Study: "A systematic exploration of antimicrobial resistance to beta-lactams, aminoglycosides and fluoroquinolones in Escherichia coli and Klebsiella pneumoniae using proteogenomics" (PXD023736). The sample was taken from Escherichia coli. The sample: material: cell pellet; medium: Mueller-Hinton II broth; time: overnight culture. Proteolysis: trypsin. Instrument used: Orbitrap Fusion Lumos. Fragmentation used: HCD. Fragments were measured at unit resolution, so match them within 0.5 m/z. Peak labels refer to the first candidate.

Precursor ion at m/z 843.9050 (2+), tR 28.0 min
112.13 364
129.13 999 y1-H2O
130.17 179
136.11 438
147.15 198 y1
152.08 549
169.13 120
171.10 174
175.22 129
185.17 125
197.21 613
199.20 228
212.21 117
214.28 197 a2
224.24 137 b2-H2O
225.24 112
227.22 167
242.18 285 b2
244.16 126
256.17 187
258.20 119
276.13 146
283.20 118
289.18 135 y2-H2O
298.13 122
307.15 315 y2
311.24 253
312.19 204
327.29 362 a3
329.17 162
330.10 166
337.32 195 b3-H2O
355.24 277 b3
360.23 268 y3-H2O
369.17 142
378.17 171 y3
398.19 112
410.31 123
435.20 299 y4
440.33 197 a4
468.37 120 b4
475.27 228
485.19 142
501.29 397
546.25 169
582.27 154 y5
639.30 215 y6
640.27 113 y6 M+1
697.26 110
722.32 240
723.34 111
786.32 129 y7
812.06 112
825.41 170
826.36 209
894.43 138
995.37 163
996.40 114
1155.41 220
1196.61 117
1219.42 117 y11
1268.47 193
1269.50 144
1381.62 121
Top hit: KIILC(+57.02)TGDM(+15.99)GFGAC(+57.02)K
Confidence: 99%
Competing matches: n/a
Molecular formula: C71H119N19O22S3
Calculated monoisotopic mass: 1685.7939 Da
Precursor error: +0.9 ppm
Backbone bonds with an ion: 10 of 14
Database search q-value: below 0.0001
Protein match: Serine--tRNA ligase (serS, P0A8L3)
Organism: Escherichia coli
Observed mass: 1685.795 Da
Order not fixed by the main ion series: K1-I2, C5-D8